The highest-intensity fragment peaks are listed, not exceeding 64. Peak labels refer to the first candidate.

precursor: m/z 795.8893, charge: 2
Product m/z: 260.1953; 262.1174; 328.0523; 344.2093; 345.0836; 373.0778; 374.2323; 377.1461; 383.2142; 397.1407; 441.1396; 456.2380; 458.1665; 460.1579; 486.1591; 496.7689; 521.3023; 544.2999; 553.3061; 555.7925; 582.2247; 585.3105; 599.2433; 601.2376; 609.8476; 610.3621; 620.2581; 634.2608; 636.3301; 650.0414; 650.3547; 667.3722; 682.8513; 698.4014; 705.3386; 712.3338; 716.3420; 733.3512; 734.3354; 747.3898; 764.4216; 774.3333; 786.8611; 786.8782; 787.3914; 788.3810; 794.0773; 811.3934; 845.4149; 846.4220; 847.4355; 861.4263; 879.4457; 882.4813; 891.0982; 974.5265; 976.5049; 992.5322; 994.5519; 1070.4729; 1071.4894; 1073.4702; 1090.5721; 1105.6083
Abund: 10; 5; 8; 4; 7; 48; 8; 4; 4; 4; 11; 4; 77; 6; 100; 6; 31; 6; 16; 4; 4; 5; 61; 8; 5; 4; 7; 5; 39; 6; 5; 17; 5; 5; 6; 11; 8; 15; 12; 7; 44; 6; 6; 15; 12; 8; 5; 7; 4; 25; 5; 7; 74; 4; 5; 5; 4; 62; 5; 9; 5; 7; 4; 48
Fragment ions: 260.1953 y2 +IK, 374.2323 y3 +N, 521.3023 y4 +F, 636.3301 y5 +D, 764.4216 y6 +K, 879.4457 y7 +D, 992.5322 y8 +L, 496.7689 y8++, 1105.6083 y9 +L, 553.3061 y9++, 609.8476 y10++ +L, 373.0778 b3 +C(+57.02)DN(-17.03), 486.1591 b4 +L, 599.2433 b5 +L, 712.3338 b6 +L, 1070.4729 b9 +DKD, 747.3898 y6-NH3, 861.4263 y7-H2O, 974.5265 y8-H2O, 544.2999 y9-H2O++, 582.2247 b5-NH3, 345.0836 a3, 458.1665 a4, 786.8782 prec-H2O++, 262.1174 FN internal
Possible peptides:
1) C(+57.02)DN(-17.03)LLLDKDFNIK	75%

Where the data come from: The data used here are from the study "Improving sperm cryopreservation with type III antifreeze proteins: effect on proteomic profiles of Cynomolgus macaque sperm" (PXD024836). Digestion of the proteins employed trypsin. The instrument was timsTOF Pro.